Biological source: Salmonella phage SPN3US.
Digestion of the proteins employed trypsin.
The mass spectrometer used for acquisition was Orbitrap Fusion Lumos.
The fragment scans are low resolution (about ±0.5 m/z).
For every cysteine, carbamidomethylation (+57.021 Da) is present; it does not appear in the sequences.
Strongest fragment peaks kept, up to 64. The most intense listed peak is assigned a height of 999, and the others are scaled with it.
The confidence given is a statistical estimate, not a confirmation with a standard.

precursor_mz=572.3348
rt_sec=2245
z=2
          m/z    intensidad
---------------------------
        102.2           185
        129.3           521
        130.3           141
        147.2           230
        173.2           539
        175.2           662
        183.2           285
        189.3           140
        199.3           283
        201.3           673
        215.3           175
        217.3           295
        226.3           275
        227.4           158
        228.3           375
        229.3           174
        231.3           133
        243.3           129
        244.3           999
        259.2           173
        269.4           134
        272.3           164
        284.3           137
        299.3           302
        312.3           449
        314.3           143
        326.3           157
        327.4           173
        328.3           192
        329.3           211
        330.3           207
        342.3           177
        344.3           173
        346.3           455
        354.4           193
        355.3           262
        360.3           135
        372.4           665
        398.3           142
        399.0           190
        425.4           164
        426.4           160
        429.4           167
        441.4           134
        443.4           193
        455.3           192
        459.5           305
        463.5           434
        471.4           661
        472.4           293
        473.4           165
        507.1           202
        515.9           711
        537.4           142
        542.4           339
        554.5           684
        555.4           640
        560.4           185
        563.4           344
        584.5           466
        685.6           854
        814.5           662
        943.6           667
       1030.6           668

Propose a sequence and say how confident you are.
- LSEETIVKPK	99%

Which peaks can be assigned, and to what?
y1 147.2; y2 244.3; y3 372.4; y4 471.4; y5 584.5; y6 685.6; y7 814.5; y8 943.6; y9 1030.6; y9(2+) 515.9; b2 201.3; b3 330.3; b5 560.4; y1-H2O 129.3; y2-H2O 226.3; y3-H2O 354.4; y3-NH3 355.3; b2-H2O 183.2; b3-H2O 312.3; b5-H2O 542.4; a2 173.2; p-H2O(2+) 563.4